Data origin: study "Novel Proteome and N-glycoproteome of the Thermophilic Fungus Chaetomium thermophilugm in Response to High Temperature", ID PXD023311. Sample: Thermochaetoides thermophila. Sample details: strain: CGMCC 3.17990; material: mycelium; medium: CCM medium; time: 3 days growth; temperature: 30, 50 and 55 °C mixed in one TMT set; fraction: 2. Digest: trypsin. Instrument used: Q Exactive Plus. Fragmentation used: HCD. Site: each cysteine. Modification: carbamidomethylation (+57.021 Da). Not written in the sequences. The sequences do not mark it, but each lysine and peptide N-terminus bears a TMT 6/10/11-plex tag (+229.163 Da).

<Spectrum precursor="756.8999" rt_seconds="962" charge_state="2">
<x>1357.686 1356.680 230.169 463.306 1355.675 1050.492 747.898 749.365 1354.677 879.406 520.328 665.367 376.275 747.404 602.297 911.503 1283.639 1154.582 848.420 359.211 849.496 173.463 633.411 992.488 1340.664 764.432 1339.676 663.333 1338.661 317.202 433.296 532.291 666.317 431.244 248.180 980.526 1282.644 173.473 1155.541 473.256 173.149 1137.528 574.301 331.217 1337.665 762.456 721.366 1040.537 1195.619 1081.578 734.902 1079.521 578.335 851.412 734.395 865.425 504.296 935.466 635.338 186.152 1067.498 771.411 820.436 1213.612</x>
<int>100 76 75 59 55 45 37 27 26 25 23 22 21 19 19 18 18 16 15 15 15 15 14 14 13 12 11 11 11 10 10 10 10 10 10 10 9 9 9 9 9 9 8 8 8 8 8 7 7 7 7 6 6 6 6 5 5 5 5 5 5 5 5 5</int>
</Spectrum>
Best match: ENEFVSDSK
Match confidence: 0.99
Also possible: none
Molecular formula: C60[13C]8H107N13[15N]2O23; Calculated mass: 1511.7873 Da; Error: -1.4 ppm; Matched intensity: 41%; Bond coverage: 8 of 8; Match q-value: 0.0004; Protein match: Protein BCP1 (CTHT_0034510, G0S6D3); Residues: 251-259; Residues whose order the peaks leave open: none
Fragment matches:
tag ion: 230.17
a1: 331.22
b1: 359.21
y1: 376.28
y2: 463.31
b2: 473.26
a3: 574.30
y3: 578.34
b3: 602.30
y4: 665.37
a4: 721.37
y5-17: 747.40
precursor-18^2+: 747.90
b4: 749.37
y5: 764.43
y6: 911.50
b6: 935.47
y7: 1040.54
b7: 1050.49
b8: 1137.53
y8: 1154.58
Likely interfering peptide: SNTMSEISGK/2 at m/z 756.41, with b2 431.24, y2 433.30, y3 520.33, b3 532.29, y4 633.41, b4 663.33, y5 762.46, b6 879.41, y7 980.53, b7 992.49, b8 1079.52, y8 1081.58, y9 1195.62